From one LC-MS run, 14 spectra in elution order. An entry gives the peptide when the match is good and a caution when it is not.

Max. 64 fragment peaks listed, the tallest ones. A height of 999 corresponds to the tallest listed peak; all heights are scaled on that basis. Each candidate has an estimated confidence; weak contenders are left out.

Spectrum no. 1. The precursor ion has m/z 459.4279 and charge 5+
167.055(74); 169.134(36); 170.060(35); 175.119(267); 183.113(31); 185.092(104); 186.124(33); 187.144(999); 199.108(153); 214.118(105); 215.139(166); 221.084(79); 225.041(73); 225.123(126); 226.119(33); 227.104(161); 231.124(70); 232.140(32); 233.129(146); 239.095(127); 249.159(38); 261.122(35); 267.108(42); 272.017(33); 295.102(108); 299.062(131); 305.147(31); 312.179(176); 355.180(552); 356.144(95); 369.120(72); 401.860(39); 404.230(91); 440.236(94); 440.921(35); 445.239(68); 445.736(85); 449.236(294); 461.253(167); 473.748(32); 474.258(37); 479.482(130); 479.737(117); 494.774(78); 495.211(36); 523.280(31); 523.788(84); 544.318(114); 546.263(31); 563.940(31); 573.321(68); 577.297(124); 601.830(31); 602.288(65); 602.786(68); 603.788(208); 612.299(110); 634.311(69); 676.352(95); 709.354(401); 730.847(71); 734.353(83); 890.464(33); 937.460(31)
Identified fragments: 175.119 = y1+, 312.179 = y2+, 449.236 = y3+, 225.123 = y3++, 612.299 = y4+, 709.354 = y5+, 355.180 = y5++, 937.460 = y7+, 602.288 = y9++, 401.860 = y9+++, 215.139 = b2+, 187.144 = a2+, 199.108 = internal PE-CO, 227.104 = internal PE, 233.129 = internal YP-CO, 261.122 = internal YP, 267.108 = internal HE, 356.144 = internal PEE, 602.786 = y9++ iso1
Ranked matches:
#1 TIYPEEVEKHELDPYHHR with an M+1 precursor: confident, 99%
PTMs: none
Elemental formula: C103H150N28O32
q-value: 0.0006
Order not shown by the fragments: T1-I2, Y3-K9, H10-E11, L12-D13

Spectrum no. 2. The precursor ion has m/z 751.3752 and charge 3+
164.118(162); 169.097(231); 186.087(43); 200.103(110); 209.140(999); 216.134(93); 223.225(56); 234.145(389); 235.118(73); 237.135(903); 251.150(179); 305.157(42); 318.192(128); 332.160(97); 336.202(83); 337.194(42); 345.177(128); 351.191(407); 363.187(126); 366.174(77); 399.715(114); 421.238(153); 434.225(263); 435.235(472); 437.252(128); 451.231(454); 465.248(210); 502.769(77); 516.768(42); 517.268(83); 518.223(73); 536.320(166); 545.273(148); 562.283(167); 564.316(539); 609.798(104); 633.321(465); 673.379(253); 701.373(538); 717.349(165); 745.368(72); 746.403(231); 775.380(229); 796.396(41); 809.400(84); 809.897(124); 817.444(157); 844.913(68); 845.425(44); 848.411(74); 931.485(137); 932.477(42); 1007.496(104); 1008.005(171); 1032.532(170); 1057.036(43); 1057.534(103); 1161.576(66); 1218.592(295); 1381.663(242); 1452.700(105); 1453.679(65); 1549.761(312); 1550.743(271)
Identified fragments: 234.145 = y2+, 363.187 = y3+, 434.225 = y4+, 562.283 = y5+, 633.321 = y6+, 746.403 = y7+, 817.444 = y8+, 931.485 = y9+, 1161.576 = y11+, 1381.663 = y13+, 1452.700 = y14+, 1549.761 = y15+, 775.380 = y15++, 1007.496 = y19++, 1057.036 = y20++, 237.135 = b2+, 336.202 = b3+, 451.231 = b4+, 564.316 = b5+, 701.373 = b6+, 351.191 = b6++, 399.715 = b7++, 435.235 = b8++, 1032.532 = b9+, 516.768 = b9++, 545.273 = b10++, 1218.592 = b11+, 609.798 = b11++, 717.349 = b13++, 809.400 = b15++, 216.134 = y2-H2O+, 345.177 = y3-H2O+, 318.192 = b3-H2O+, 209.140 = a2+, 536.320 = a5+, 673.379 = a6+, 169.097 = internal PA, 186.087 = internal NA, 200.103 = internal AQ, 235.118 = internal HP, 251.150 = internal IH, 332.160 = internal PAY, 465.248 = internal VDIH, 518.223 = internal PAYGE, 517.268 = b9++ iso1, 809.897 = b15++ iso1, 1008.005 = y19++ iso1, 1057.534 = y20++ iso1
Ranked matches:
#1 HVVDIHPAYGETNALAQAESK with an M+2 precursor: confident, 99%
PTMs: none
Elemental formula: C98H152N28O33
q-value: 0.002
Order not shown by the fragments: S20-K21

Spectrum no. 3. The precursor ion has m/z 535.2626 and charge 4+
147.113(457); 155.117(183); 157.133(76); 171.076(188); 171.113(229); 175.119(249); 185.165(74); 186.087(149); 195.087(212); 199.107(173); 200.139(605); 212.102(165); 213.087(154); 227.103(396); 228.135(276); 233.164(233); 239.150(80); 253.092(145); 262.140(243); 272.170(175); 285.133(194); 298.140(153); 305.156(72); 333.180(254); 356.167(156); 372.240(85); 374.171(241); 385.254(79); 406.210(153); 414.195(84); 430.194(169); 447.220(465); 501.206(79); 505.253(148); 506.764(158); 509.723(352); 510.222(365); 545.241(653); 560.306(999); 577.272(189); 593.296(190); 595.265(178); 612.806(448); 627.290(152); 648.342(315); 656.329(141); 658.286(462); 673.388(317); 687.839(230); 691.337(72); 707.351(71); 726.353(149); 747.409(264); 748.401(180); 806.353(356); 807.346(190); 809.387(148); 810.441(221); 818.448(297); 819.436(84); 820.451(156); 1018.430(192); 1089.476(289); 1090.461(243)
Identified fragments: 147.113 = y1+, 262.140 = y2+, 333.180 = y3+, 447.220 = y4+, 560.306 = y5+, 673.388 = y6+, 820.451 = y7+, 212.102 = b2+, 691.337 = b6+, 806.353 = b7+, 1018.430 = b9+, 509.723 = b9++, 1089.476 = b10+, 545.241 = b10++, 658.286 = b12++, 430.194 = y4-NH3+, 656.329 = y12-H2O++, 501.206 = b9-NH3++, 298.140 = internal APE, 374.171 = internal PEF, 510.222 = internal PDAPE
Ranked matches:
#1 NPAHRDDPDAPEFILNADK with an M+3 precursor: confident, 99%
PTMs: none
Elemental formula: C92H139N27O32
Order not shown by the fragments: N1-P2, A3-D6, P8-D9, P11-E12

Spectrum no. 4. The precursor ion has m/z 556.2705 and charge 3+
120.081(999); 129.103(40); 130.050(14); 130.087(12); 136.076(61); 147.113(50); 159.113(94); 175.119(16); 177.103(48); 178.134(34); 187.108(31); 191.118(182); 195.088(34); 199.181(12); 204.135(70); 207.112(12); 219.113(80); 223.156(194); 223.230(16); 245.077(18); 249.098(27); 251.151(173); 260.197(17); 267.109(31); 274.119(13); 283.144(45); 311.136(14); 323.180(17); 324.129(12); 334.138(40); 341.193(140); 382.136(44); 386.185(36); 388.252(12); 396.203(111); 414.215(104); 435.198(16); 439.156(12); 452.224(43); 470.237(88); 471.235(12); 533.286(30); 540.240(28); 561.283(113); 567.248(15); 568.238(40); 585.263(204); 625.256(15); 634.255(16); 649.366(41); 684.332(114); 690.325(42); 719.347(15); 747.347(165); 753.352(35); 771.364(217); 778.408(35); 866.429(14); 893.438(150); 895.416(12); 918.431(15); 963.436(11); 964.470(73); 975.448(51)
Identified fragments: 147.113 = y1+, 204.135 = y2+, 341.193 = y3+, 470.237 = y4+, 585.263 = y5+, 684.332 = y6+, 771.364 = y7+, 386.185 = y7++, 918.431 = y8+, 975.448 = y9+, 251.151 = b2+, 414.215 = b3+, 561.283 = b4+, 690.325 = b5+, 747.347 = b6+, 129.103 = y1-H2O+, 130.087 = y1-NH3+, 187.108 = y2-NH3+, 323.180 = y3-H2O+, 452.224 = y4-H2O+, 567.248 = y5-H2O+, 568.238 = y5-NH3+, 753.352 = y7-H2O+, 396.203 = b3-H2O+, 963.436 = b8-H2O+, 223.156 = a2+, 533.286 = a4+, 719.347 = a6+, 195.088 = internal HG, 245.077 = internal DE, 249.098 = internal EH-H2O, 267.109 = internal EH, 324.129 = internal EHG, 334.138 = internal FEG, 382.136 = internal DEH, 439.156 = internal DEHG, 120.081 = imm. F, 136.076 = imm. Y
Ranked matches:
#1 HIYFEGFSVDEHGK with an M+2 precursor: fairly confident, 90%
PTMs: none
Elemental formula: C77H105N19O23
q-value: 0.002
Order not shown by the fragments: H1-I2

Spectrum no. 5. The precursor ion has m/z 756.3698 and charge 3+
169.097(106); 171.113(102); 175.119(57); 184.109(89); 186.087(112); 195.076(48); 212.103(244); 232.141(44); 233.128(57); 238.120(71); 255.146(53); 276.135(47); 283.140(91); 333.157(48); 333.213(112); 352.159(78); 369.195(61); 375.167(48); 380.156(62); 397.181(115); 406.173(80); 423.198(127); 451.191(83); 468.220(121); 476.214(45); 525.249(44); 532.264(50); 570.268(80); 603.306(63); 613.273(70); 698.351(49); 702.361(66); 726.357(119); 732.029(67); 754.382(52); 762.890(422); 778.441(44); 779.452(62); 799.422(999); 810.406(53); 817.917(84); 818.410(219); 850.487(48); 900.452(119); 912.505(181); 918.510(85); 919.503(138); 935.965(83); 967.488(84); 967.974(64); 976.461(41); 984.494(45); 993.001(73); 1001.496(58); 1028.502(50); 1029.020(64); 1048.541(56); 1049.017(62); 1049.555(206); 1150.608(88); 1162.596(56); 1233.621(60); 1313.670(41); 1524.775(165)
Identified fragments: 175.119 = y1+, 232.141 = y2+, 369.195 = y3+, 532.264 = y4+, 603.306 = y5+, 702.361 = y6+, 799.422 = y7+, 912.505 = y8+, 1049.555 = y9+, 1150.608 = y10+, 1313.670 = y11+, 1524.775 = y13+, 762.890 = y13++, 900.452 = y15++, 935.965 = y16++, 993.001 = y17++, 1028.502 = y18++, 212.103 = b2+, 283.140 = b3+, 397.181 = b4+, 468.220 = b5+, 754.382 = y13-NH3++, 817.917 = y14-H2O++, 818.410 = y14-NH3++, 984.494 = y17-NH3++, 380.156 = b4-NH3+, 451.191 = b5-NH3+, 184.109 = a2+, 255.146 = a3+, 169.097 = internal PA, 171.113 = internal VA, 186.087 = internal AN, 276.135 = internal FQ, 333.157 = internal NAF, 375.167 = internal PNY, 476.214 = internal PNYT, 613.273 = internal PNYTH, 726.357 = internal PNYTHL
Ranked matches:
#1 (cam)-GPANAFQPNYTHLPVAYHGR: tentative, 60%

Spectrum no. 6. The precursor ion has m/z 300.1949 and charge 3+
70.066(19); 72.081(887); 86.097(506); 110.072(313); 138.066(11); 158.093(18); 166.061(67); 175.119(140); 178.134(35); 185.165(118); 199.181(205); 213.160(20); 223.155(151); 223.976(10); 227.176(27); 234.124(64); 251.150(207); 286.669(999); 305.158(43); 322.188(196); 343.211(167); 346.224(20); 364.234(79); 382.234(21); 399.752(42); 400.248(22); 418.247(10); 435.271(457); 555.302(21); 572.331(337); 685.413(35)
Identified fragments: 175.119 = y1+, 322.188 = y2+, 435.271 = y3+, 572.331 = y4+, 286.669 = y4++, 685.413 = y5+, 343.211 = y5++, 399.752 = y6++, 213.160 = b2+, 158.093 = y1-NH3+, 305.158 = y2-NH3+, 418.247 = y3-NH3+, 555.302 = y4-NH3+, 185.165 = a2+, 199.181 = internal LL-CO, 223.155 = internal LH-CO, 227.176 = internal LL, 251.150 = internal LH, 364.234 = internal LLH, 72.081 = imm. V, 86.097 = imm. L/I, 110.072 = imm. H
Ranked matches:
#1 VLLHIFR with an M+1 precursor: confident, 99%
PTMs: none
Elemental formula: C44H72N12O8
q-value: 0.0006
Order not shown by the fragments: none

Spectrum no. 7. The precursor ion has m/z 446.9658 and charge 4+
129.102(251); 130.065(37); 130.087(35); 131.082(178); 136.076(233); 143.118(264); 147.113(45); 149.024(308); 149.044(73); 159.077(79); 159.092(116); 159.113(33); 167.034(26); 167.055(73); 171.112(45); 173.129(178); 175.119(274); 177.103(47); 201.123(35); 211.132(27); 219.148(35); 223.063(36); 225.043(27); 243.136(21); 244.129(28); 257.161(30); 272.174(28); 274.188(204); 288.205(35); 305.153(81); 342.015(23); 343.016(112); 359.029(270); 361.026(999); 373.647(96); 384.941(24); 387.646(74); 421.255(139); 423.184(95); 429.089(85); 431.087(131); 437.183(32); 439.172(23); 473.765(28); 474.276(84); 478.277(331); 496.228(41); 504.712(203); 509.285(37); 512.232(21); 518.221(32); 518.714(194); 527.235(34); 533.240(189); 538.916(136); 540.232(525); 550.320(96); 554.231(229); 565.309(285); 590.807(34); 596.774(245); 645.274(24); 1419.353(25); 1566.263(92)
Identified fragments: 175.119 = y1+, 274.188 = y2+, 421.255 = y3+, 211.132 = y3++, 478.277 = y4+, 565.309 = y5+, 496.228 = y13+++, 538.916 = y14+++, 171.112 = b2+, 387.646 = b7++, 437.183 = b8++, 518.714 = b9++, 554.231 = b10++, 257.161 = y2-NH3+, 143.118 = a2+, 136.076 = imm. Y
Ranked matches:
#1 AVQGENHVYALSGFVR with a calcium ion in place of two protons (+37.947 Da); the site is not settled: fairly confident, 90%

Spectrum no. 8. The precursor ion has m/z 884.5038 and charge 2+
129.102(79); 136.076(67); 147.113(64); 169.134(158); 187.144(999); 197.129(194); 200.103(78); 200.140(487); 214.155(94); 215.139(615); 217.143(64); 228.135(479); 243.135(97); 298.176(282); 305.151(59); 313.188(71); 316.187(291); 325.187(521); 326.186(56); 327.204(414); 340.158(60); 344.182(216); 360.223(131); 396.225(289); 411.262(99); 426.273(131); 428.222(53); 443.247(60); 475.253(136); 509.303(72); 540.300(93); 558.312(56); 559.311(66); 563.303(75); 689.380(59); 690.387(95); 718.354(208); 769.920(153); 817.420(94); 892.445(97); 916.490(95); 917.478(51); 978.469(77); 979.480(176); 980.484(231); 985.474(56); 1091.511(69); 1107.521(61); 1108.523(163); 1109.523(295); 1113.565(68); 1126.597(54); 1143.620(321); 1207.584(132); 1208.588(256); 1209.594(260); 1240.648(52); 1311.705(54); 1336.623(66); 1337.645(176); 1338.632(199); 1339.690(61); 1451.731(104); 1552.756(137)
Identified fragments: 147.113 = y1+, 360.223 = y3+, 243.135 = b2+, 344.182 = b3+, 540.300 = b5+, 563.303 = b11++, 129.102 = y1-H2O+, 215.139 = a2+, 316.187 = a3+
Ranked matches:
#1 EITPVEVSGGRGKPNVK with an M+1 precursor: doubtful, 25%
#2 LTLDAVKARAHGTTWK: doubtful, 10%
More than one peptide fits the precursor and some of the fragments.

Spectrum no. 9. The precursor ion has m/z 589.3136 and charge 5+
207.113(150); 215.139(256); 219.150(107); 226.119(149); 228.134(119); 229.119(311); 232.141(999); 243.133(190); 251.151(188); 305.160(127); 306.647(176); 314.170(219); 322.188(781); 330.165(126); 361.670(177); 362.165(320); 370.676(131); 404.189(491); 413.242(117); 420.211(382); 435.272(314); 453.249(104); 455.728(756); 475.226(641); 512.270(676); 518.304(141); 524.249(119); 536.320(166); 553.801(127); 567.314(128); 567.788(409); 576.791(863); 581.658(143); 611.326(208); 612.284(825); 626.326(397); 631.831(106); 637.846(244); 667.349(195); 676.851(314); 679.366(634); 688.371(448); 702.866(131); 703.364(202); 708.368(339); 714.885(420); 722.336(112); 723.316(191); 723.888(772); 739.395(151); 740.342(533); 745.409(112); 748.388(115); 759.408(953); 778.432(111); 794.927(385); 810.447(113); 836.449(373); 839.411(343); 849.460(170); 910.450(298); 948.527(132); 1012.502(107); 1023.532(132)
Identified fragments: 232.141 = y2+, 404.189 = y4+, 475.226 = y5+, 612.284 = y6+, 306.647 = y6++, 740.342 = y7+, 370.676 = y7++, 839.411 = y8+, 420.211 = y8++, 910.450 = y9+, 455.728 = y9++, 1023.532 = y10+, 512.270 = y10++, 576.791 = y11++, 626.326 = y12++, 676.851 = y13++, 322.188 = b3+, 435.272 = b4+, 536.320 = b5+, 708.368 = b7+, 553.801 = b10++, 637.846 = b12++, 688.371 = b13++, 723.888 = b14++, 759.408 = b15++, 794.927 = b16++, 723.316 = y7-NH3+, 362.165 = y7-NH3++, 567.788 = y11-H2O++, 703.364 = y14-H2O++, 518.304 = b5-H2O+, 679.366 = b13-H2O++, 714.885 = b14-H2O++, 836.449 = b17-H2O++, 215.139 = internal LT, 228.134 = internal VQ, 229.119 = internal DI, 243.133 = internal EL, 251.151 = internal HL, 314.170 = internal ELA, 330.165 = internal TVE, 413.242 = internal VELA
Ranked matches:
#1 LAHLTGDIREPATAAATVELAVQHAGN(deam)GR with an M+2 precursor: fairly confident, 90%
PTMs: deamidation on N27
Elemental formula: C125H206N40O42
Order not shown by the fragments: L1-H3, G6-D7, I8-E10, P11-A12, G26-N27, G28-R29

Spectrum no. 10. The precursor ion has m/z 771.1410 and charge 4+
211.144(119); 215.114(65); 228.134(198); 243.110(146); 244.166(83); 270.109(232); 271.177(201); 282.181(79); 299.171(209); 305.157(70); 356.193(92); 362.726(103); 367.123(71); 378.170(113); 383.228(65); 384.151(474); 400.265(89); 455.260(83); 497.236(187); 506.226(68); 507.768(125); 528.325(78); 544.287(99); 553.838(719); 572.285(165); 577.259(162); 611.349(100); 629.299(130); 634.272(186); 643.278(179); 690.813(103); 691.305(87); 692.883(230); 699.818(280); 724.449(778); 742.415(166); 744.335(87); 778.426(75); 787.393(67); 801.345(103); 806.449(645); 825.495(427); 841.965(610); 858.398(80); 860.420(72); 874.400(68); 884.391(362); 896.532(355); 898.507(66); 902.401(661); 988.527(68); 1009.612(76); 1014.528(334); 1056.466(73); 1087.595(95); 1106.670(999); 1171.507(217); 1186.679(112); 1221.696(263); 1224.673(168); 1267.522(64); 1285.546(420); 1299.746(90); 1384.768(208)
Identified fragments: 244.166 = y2+, 400.265 = y3+, 528.325 = y4+, 724.449 = y6+, 362.726 = y6++, 825.495 = y7+, 896.532 = y8+, 1009.612 = y9+, 1106.670 = y10+, 553.838 = y10++, 1221.696 = y11+, 611.349 = y11++, 1384.768 = y12+, 692.883 = y12++, 742.415 = y13++, 806.449 = y15++, 841.965 = y16++, 898.507 = y17++, 572.285 = b5+, 629.299 = b6+, 744.335 = b7+, 801.345 = b8+, 902.401 = b9+, 1056.466 = b11+, 1171.507 = b12+, 1285.546 = b13+, 643.278 = b13++, 699.818 = b14++, 884.391 = b9-H2O+, 1267.522 = b13-H2O+, 634.272 = b13-H2O++, 690.813 = b14-H2O++, 691.305 = b14-NH3++, 544.287 = a5+, 874.400 = a9+, 211.144 = internal PL, 228.134 = internal NL, 270.109 = internal PGD, 282.181 = internal PLA, 299.171 = internal NLA, 356.193 = internal NLAG, 383.228 = internal PLAT, 384.151 = internal PGDN, 497.236 = internal PGDNL
Ranked matches:
#1 SLYAHGN(deam)GTPGDNLAGAVYDPLATPVQRPK with an M+1 precursor: fairly confident, 90%
PTMs: deamidation on N7
Elemental formula: C136H210N38O44
Order not shown by the fragments: S1-H5, P10-G11, G16-A17, P25-V26, P29-K30

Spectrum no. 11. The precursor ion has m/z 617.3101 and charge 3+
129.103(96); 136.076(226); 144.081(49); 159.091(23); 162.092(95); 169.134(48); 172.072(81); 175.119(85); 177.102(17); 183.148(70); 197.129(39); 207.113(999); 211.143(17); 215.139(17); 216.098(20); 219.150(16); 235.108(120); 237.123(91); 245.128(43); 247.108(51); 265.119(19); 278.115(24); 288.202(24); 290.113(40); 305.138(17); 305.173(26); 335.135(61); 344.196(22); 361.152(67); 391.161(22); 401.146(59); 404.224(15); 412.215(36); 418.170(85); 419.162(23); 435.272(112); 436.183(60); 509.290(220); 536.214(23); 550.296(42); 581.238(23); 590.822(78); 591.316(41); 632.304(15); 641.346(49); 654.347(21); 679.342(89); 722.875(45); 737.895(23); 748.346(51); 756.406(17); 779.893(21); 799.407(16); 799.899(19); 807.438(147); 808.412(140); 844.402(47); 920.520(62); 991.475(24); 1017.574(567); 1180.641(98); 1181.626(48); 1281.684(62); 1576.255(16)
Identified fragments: 175.119 = y1+, 288.202 = y2+, 435.272 = y3+, 550.296 = y4+, 679.342 = y5+, 807.438 = y6+, 404.224 = y6++, 920.520 = y7+, 1017.574 = y8+, 509.290 = y8++, 1180.641 = y9+, 590.822 = y9++, 1281.684 = y10+, 641.346 = y10++, 722.875 = y11++, 779.893 = y12++, 808.412 = y13++, 235.108 = b2+, 799.407 = y13-H2O++, 799.899 = y13-NH3++, 207.113 = a2+, 172.072 = internal GN, 183.148 = internal PI-CO, 211.143 = internal PI, 237.123 = internal YT-CO, 247.108 = internal YT-H2O, 265.119 = internal YT, 278.115 = internal NY, 335.135 = internal GNY, 436.183 = internal GNYT, 136.076 = imm. Y
Ranked matches:
#1 SFGNYTYPIKEDFLR: confident, 99%
PTMs: none
Elemental formula: C87H124N20O25
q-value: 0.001
Order not shown by the fragments: S1-F2

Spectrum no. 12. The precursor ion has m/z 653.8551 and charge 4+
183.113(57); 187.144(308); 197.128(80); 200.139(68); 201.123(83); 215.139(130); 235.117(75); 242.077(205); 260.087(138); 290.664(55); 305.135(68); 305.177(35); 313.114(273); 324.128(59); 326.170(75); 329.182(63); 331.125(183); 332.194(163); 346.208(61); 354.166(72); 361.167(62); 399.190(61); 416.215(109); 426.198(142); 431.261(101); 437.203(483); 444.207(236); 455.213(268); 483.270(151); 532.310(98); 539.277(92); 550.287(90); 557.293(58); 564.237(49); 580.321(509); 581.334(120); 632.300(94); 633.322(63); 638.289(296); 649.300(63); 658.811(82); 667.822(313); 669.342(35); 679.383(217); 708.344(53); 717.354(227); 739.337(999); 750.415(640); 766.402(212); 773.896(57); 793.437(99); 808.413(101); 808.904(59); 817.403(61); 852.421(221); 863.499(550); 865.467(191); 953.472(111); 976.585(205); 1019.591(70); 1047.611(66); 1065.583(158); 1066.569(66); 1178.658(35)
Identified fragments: 346.208 = y3+, 483.270 = y4+, 580.321 = y5+, 290.664 = y5++, 766.402 = y6+, 865.467 = y7+, 1065.583 = y9+, 1178.658 = y10+, 324.128 = b3+, 361.167 = b7++, 632.300 = b13++, 667.822 = b14++, 717.354 = b15++, 773.896 = b16++, 817.403 = b17++, 200.139 = y2-H2O+, 201.123 = y2-NH3+, 329.182 = y3-NH3+, 658.811 = b14-H2O++, 708.344 = b15-H2O++, 808.413 = b17-H2O++, 808.904 = b17-NH3++
Ranked matches:
#1 DAHGKPN(deam)GVLSEGAVLSIVWPHQAK with an M+1 precursor: fairly confident, 90%
PTMs: deamidation on N7
Elemental formula: C117H183N33O35
Order not shown by the fragments: D1-H3, G4-N7, G8-G13, Q23-K25

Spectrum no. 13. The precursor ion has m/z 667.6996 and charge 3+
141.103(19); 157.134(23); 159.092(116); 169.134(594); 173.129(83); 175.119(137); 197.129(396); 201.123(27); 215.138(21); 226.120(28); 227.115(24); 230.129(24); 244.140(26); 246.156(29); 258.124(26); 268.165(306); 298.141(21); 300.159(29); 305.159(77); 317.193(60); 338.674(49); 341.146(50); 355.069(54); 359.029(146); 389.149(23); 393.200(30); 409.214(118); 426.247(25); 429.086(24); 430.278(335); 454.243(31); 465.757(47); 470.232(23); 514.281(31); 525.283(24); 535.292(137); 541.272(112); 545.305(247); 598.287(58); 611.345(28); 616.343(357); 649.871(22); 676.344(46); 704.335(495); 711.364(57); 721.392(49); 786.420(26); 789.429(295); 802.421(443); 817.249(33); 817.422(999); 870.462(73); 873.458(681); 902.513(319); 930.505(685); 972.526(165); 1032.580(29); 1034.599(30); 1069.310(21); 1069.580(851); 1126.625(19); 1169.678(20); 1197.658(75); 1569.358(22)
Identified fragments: 175.119 = y1+, 246.156 = y2+, 317.193 = y3+, 430.278 = y4+, 545.305 = y5+, 616.343 = y6+, 802.421 = y7+, 873.458 = y8+, 972.526 = y9+, 1069.580 = y10+, 535.292 = y10++, 244.140 = b2+, 470.232 = b4+, 541.272 = b5+, 704.335 = b6+, 817.422 = b7+, 409.214 = b7++, 930.505 = b8+, 465.757 = b8++, 514.281 = b9++, 1126.625 = b10+, 1197.658 = b11+, 300.159 = y6-NH3++, 393.200 = y7-NH3++, 721.392 = y13-NH3++, 227.115 = b2-NH3+, 676.344 = a6+, 789.429 = a7+, 902.513 = a8+, 169.134 = internal PV-CO, 197.129 = internal PV, 230.129 = internal AW-CO, 258.124 = internal AW, 268.165 = internal PVA, 298.141 = internal PEA, 454.243 = internal RPEA, 525.283 = internal PVAWA, 159.092 = imm. W
Ranked matches:
#1 SRPEAYLIPVAWADLAAR with an M+2 precursor: confident, 99%
PTMs: none
Elemental formula: C92H143N25O25
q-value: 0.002
Order not shown by the fragments: S1-R2, P3-E4

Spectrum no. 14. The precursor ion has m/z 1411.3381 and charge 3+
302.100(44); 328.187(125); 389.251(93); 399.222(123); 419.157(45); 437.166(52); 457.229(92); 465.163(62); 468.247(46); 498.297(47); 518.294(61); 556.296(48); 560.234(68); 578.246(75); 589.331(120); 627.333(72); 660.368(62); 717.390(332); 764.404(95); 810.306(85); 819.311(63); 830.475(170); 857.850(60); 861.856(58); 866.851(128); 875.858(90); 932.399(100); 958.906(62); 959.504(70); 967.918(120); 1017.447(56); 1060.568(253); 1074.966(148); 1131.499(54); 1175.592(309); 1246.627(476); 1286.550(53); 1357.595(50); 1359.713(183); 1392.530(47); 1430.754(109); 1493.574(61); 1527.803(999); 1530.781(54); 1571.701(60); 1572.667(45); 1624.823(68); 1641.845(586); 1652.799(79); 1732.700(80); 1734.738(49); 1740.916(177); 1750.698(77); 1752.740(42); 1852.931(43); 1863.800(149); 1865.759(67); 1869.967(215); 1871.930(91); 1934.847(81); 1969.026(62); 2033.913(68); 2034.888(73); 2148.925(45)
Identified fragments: 389.251 = y3+, 518.294 = y4+, 589.331 = y5+, 660.368 = y6+, 717.390 = y7+, 830.475 = y8+, 1060.568 = y10+, 1175.592 = y11+, 1246.627 = y12+, 1359.713 = y13+, 1430.754 = y14+, 1527.803 = y15+, 764.404 = y15++, 1641.845 = y16+, 1740.916 = y17+, 1869.967 = y18+, 1969.026 = y19+, 302.100 = b3+, 465.163 = b4+, 578.246 = b5+, 1392.530 = b11+, 1493.574 = b12+, 819.311 = b14++, 1750.698 = b15+, 875.858 = b15++, 1863.800 = b16+, 932.399 = b16++, 967.918 = b17++, 2033.913 = b18+, 1017.447 = b18++, 2148.925 = b19+, 1074.966 = b19++, 1131.499 = b20++, 1624.823 = y16-NH3+, 1852.931 = y18-NH3+, 560.234 = b5-H2O+, 810.306 = b14-H2O++, 1732.700 = b15-H2O+, 866.851 = b15-H2O++, 958.906 = b17-H2O++, 437.166 = a4+, 328.187 = internal VDL, 399.222 = internal IAVD, 457.229 = internal DLVE, 468.247 = internal PALAD
Ranked matches:
#1 EGDYIC(cam)EC(cam)VHETGSLIAVDLVEVNPALADTEIGAAETIR with an M+2 precursor: confident, 99%
PTMs: carbamidomethylation on C6 and carbamidomethylation on C8
Elemental formula: C180H289N47O66S2
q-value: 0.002
Order not shown by the fragments: E1-D3, C6-E11, G13-S14, T30-E31, T37-R39

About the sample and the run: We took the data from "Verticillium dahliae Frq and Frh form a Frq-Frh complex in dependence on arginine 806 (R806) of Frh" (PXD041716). organism=Verticillium dahliae JR2. Experimental condition: strain: JR2; material: mycelium; medium: simulated xylem medium (liquid); time: 2 days. The peptides result from digestion with trypsin. Instrument used: Q Exactive HF. Fragmentation used: HCD.